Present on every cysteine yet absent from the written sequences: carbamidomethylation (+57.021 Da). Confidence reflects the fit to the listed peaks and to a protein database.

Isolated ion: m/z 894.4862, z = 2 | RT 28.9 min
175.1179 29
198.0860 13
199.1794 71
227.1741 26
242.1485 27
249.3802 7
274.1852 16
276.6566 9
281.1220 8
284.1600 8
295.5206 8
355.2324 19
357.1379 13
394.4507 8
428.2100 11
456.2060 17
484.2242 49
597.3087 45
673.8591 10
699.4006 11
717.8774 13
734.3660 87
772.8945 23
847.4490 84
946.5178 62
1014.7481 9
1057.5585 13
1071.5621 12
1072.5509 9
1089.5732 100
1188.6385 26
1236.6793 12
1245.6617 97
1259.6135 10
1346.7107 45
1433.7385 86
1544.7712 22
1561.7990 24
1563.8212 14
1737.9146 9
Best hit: IIQSTGVE(me)VIHLGHDR
Reliability: probable, 90%
Mods: methylation on E8 | Protein match: Fused isobutyryl-CoA mutase (icmF, A5FHG1) | Residues: 35-50 | Taxon: Flavobacterium johnsoniae | Measured neutral mass: 1786.958 Da | Order not shown by the fragments: G13-D15
Marked peaks: 175.1179 y1; 199.1794 a2; 227.1741 b2; 242.1485 int. IQ; 355.2324 b3; 484.2242 y4; 597.3087 y5; 673.8591 y12²⁺; 699.4006 b7; 734.3660 y6; 772.8945 y14-NH3²⁺; 847.4490 y7; 946.5178 y8; 1071.5621 y9-H2O; 1072.5509 y9-NH3; 1089.5732 y9; 1188.6385 y10; 1245.6617 y11; 1346.7107 y12; 1433.7385 y13; 1544.7712 y14-NH3; 1561.7990 y14

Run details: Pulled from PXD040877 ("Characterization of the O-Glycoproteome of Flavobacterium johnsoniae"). Sample: Flavobacterium johnsoniae UW101. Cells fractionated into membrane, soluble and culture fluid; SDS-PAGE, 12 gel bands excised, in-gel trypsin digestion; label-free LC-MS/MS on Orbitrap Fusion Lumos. Sample details: strain: UW101; material: soluble fraction; extract: SDS-PAGE gel bands, trypsin digest. Protease for the digest: trypsin. The mass spectrometer used for acquisition was Orbitrap Fusion Lumos.